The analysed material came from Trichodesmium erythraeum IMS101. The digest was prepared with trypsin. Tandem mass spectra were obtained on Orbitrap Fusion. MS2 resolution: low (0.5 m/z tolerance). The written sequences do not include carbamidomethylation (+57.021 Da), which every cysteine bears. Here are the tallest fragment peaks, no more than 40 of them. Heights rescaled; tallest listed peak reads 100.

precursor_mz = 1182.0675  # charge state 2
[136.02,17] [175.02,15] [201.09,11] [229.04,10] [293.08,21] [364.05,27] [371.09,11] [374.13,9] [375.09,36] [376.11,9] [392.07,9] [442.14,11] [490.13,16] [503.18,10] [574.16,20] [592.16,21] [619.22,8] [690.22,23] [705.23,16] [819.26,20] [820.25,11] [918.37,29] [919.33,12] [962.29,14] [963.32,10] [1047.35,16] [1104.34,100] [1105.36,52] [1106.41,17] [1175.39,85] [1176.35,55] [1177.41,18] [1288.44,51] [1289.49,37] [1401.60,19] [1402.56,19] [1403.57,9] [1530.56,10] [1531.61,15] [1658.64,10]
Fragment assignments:
* 175.02 = y(1)+ +R
* 375.09 = y(3)+ +AE
* 490.13 = y(4)+ +D
* 619.22 = y(5)+ +E
* 690.22 = y(6)+ +A
* 819.26 = y(7)+ +E
* 918.37 = y(8)+ +V
* 1047.35 = y(9)+ +E
* 1104.34 = y(10)+ +G
* 1175.39 = y(11)+ +A
* 1288.44 = y(12)+ +L
* 1401.60 = y(13)+ +L
* 1530.56 = y(14)+ +E
* 1658.64 = y(15)+ +Q
* 229.04 = b(2)+ +EV
* 392.07 = b(3)+ +Y
* 592.16 = b(5)+ +EA
* 705.23 = b(6)+ +L
* 962.29 = b(8)+ +QE
* 374.13 = b(3)-H2O+
* 503.18 = b(4)-H2O+
* 574.16 = b(5)-H2O+
* 201.09 = a(2)+
* 364.05 = a(3)+
* 136.02 = imm Y
* 376.11 = y(3)+ isotope
* 820.25 = y(7)+ isotope
* 919.33 = y(8)+ isotope
* 963.32 = b(8)+ isotope
* 1105.36 = y(10)+ isotope
* 1176.35 = y(11)+ isotope
* 1289.49 = y(12)+ isotope
* 1402.56 = y(13)+ isotope
Assignment: EVYEALQELLAGEVEAEDAER [0.99]
Theoretical neutral mass: 2362.1176 Da; Mass error: +1.2 ppm; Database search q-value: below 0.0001; From protein: Peptidase S8 and S53, subtilisin, kexin, sedolisin (Tery_2362, Q112J2); Stretches of unproven order: E1-V2, E4-A5, A19-E20